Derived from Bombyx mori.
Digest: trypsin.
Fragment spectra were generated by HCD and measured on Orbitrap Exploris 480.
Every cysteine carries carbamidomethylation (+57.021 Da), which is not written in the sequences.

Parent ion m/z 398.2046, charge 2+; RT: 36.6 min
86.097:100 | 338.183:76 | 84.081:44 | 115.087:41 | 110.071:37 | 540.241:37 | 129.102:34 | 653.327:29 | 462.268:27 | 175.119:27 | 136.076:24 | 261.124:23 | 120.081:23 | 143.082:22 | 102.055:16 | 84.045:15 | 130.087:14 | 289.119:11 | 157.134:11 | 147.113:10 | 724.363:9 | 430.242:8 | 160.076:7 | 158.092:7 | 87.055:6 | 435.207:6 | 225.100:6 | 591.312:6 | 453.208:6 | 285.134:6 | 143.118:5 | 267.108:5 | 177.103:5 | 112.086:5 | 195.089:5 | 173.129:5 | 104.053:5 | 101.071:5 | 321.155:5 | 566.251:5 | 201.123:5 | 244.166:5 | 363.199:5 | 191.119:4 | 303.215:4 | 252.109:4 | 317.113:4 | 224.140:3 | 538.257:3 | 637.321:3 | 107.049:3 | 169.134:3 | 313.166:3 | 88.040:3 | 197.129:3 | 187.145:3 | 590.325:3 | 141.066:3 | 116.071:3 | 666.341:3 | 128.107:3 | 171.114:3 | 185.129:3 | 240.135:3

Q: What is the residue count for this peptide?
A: 7 residues.

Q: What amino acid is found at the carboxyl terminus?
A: The residue is arginine (R).

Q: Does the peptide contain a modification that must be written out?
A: None to report.

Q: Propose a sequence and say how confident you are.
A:
1. AALSDYR, probability 99%

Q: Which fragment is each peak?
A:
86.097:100 imm. L/I | 338.183:76 y2 | 84.081:44 ? | 115.087:41 a2 | 110.071:37 ? | 540.241:37 y4 | 129.102:34 ? | 653.327:29 y5 | 462.268:27 ? | 175.119:27 y1 | 136.076:24 imm. Y | 261.124:23 ? | 120.081:23 ? | 143.082:22 b2 | 102.055:16 ? | 84.045:15 ? | 130.087:14 ? | 289.119:11 ? | 157.134:11 int. AL-CO | 147.113:10 ? | 724.363:9 y6 | 430.242:8 ? | 160.076:7 ? | 158.092:7 y1-NH3 | 87.055:6 ? | 435.207:6 ? | 225.100:6 ? | 591.312:6 ? | 453.208:6 y3 | 285.134:6 ? | 143.118:5 ? | 267.108:5 ? | 177.103:5 ? | 112.086:5 imm. R-NH3 | 195.089:5 ? | 173.129:5 int. LS-CO | 104.053:5 ? | 101.071:5 ? | 321.155:5 y2-NH3 | 566.251:5 ? | 201.123:5 int. LS | 244.166:5 ? | 363.199:5 ? | 191.119:4 ? | 303.215:4 ? | 252.109:4 ? | 317.113:4 ? | 224.140:3 ? | 538.257:3 ? | 637.321:3 ? | 107.049:3 ? | 169.134:3 ? | 313.166:3 ? | 88.040:3 imm. D | 197.129:3 ? | 187.145:3 ? | 590.325:3 ? | 141.066:3 ? | 116.071:3 ? | 666.341:3 ? | 128.107:3 ? | 171.114:3 ? | 185.129:3 int. AL | 240.135:3 ?

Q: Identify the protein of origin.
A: Iron-sulfur cluster assembly enzyme ISCU (A0A8R1WKX3), residues 141 to 147.